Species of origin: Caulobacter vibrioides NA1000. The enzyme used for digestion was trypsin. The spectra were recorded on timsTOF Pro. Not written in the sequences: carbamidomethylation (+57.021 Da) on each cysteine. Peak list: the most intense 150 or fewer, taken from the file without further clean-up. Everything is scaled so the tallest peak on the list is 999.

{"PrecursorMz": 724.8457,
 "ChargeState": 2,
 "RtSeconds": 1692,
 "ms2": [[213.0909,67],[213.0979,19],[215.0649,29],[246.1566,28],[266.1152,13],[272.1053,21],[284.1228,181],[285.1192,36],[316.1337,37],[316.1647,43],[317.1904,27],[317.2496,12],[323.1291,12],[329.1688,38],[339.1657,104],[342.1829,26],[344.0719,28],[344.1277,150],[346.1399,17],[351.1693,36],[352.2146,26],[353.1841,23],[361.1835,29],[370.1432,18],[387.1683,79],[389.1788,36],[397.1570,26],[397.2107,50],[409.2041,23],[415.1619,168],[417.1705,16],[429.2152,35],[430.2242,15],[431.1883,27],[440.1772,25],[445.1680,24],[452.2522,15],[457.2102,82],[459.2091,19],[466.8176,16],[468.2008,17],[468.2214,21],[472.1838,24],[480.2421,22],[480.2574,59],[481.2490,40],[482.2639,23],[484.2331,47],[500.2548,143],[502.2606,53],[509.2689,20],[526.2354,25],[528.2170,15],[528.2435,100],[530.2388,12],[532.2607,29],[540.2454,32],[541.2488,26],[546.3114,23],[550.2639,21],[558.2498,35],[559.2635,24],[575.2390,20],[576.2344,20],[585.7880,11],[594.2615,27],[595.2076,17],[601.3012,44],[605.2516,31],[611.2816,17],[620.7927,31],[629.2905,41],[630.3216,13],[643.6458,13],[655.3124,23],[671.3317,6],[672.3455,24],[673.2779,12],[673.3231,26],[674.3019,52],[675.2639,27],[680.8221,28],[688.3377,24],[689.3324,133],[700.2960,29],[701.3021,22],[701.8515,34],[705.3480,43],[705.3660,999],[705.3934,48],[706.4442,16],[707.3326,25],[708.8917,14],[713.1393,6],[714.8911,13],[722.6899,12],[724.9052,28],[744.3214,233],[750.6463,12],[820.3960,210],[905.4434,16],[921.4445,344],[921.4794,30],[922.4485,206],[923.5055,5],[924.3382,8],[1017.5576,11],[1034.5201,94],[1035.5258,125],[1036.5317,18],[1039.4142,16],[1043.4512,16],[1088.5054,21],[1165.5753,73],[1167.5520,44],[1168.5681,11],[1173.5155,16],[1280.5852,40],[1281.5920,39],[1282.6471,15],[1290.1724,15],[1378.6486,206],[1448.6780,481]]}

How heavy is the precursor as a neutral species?
Evaluating 2 × (m/z − 1.00728) gives 1447.677 Da.

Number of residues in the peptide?
13 residues long.

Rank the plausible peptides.
APDMLTDPQYAAR
Confidence: 0.99

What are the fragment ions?
246.1566 -> y2, 266.1152 -> b3-H2O, 284.1228 -> b3, 317.1904 -> y3, 344.1277 -> internal PDM, 353.1841 -> y6 2+, 387.1683 -> a4, 389.1788 -> internal PQY, 397.1570 -> b4-H2O, 415.1619 -> b4, 457.2102 -> internal PDML, 480.2574 -> y4, 500.2548 -> a5, 528.2435 -> b5, 601.3012 -> a6, 611.2816 -> b6-H2O, 629.2905 -> b6, 680.8221 -> y12-NH3 2+, 688.3377 -> y6-NH3, 689.3324 -> y12 2+, 705.3660 -> y6, 744.3214 -> b7, 820.3960 -> y7, 921.4445 -> y8, 922.4485 -> y8 isotope, 1034.5201 -> y9, 1165.5753 -> y10, 1280.5852 -> y11, 1281.5920 -> y11 isotope, 1448.6780 -> precursor

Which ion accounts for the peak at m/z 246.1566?
The identity of the m/z 246.1566 peak is y2: the last 2 residues (AR), charge 1+.